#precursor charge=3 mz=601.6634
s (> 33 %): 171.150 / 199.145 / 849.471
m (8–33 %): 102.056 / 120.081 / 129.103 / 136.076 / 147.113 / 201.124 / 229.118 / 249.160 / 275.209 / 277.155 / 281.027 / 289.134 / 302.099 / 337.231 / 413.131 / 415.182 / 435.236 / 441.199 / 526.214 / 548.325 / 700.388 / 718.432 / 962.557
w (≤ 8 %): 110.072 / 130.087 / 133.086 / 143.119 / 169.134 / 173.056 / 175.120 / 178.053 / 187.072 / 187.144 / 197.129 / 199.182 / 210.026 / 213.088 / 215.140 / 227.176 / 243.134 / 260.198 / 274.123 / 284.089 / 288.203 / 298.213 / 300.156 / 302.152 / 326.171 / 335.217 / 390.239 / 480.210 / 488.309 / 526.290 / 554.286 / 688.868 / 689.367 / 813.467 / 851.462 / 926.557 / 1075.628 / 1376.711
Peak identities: 147.113 y1, 275.209 y2, 435.236 y3, 548.325 y4, 718.432 y6, 849.471 y7, 962.557 y8, 1075.628 y9, 688.868 y12++, 199.145 b2, 298.213 b3, 129.103 y1-H2O, 130.087 y1-NH3, 171.150 a2, 284.089 int(EN[Deamidated]G-H2O), 300.156 int(GEL), 302.099 int(EN[Deamidated]G), 302.152 int(IMG), 415.182 int(N[Deamidated]GEL), 102.056 imm(E), 689.367 y12++ isotope
Likeliest peptide: VVVEN[Deamidated]GELIMGILC[Carbamidomethyl]KK - almost certain, 99%
Mods: deamidation on N5 and carbamidomethylation on C14 | Elemental formula: C79H139N19O24S2 | Bond coverage: 11 of 15 | Protein's organism: Homo sapiens | Observed mass: 1801.968 Da | Order not shown by the fragments: N5-E7, G11-I12

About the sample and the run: This one is from Homo sapiens. Sample conditions: material: peripheral blood mononuclear cells; treatment: untreated control; extract: nuclear proteins; method: Q Exactive LC-MS/MS. Protease: trypsin. The fragments were produced by HCD.